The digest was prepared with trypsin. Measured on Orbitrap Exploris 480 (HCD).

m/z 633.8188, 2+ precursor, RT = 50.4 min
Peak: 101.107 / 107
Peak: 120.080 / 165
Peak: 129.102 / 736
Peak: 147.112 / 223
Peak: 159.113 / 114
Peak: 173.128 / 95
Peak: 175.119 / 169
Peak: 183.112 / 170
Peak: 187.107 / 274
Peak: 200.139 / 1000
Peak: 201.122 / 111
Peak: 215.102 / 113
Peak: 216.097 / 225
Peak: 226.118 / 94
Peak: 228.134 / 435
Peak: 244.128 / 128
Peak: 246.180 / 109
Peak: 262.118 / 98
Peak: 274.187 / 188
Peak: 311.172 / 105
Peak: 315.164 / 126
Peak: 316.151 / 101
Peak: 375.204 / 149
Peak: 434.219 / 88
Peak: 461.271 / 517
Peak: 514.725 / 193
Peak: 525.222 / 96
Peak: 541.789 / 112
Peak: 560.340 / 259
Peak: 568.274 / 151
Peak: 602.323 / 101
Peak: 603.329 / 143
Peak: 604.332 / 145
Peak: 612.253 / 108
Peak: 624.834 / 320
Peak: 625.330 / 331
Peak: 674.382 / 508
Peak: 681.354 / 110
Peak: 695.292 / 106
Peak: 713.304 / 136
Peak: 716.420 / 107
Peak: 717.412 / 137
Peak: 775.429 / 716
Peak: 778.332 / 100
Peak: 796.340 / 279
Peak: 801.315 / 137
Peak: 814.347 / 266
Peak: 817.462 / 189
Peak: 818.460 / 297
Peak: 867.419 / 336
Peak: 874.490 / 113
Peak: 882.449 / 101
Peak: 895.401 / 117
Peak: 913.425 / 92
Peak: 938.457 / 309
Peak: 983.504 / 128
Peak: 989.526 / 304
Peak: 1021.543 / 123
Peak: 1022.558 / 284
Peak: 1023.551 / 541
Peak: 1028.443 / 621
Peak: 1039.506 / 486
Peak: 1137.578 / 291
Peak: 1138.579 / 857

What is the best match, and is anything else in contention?
NLTAGELSNGYK [confident, 99%]

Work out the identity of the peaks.
imm. K (101.107) | y1-H2O (129.102) | y1 (147.112) | a2 (200.139) | b2 (228.134) | b3-H2O (311.172) | int(LSN) (315.164) | y8++ (434.219) | y5 (568.274) | y6 (681.354) | y8 (867.419) | y9 (938.457) | y10 (1039.506)
Likely also present: NLC(cam)HSTTVDVTNVSQVK, 3+, precursor 634.65. Ions: y2 (246.180) | y4 (461.271) | b4 (525.222) | y5 (560.340) | b5 (612.253) | y6 (674.382) | b6 (713.304) | y7 (775.429) | b7 (814.347) | b8 (913.425) | y9 (989.526) | b9 (1028.443)